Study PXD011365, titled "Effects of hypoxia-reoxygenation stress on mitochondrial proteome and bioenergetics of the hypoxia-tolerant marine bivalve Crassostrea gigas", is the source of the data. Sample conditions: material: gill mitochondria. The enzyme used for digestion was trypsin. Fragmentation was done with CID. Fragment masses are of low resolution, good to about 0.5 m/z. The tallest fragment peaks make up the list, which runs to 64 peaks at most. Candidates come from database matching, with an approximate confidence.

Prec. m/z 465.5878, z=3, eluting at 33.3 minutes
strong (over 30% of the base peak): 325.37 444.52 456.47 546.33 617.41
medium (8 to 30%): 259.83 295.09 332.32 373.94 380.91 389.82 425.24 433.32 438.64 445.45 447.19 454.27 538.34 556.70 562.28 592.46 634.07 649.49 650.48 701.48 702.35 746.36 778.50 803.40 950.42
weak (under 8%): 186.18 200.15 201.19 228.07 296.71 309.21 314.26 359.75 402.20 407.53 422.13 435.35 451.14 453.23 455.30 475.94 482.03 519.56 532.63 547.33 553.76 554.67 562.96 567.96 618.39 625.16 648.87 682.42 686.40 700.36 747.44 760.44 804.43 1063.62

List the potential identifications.
M(ox)REIAEGFLGKK (99%)

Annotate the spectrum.
332.32 y_3; 592.46 y_5; 649.49 y_6; 325.37 y_6^2; 778.50 y_7; 389.82 y_7^2; 425.24 y_8^2; 482.03 y_9^2; 433.32 b_3; 617.41 b_5; 309.21 b_5^2; 746.36 b_6; 373.94 b_6^2; 803.40 b_7; 402.20 b_7^2; 950.42 b_8; 475.94 b_8^2; 1063.62 b_9; 314.26 y_3-H2O; 380.91 y_7-H2O^2; 546.33 b_4 or y_10^2; 618.39 b_5+i; 650.48 y_6+i; 747.44 b_6+i; 804.43 b_7+i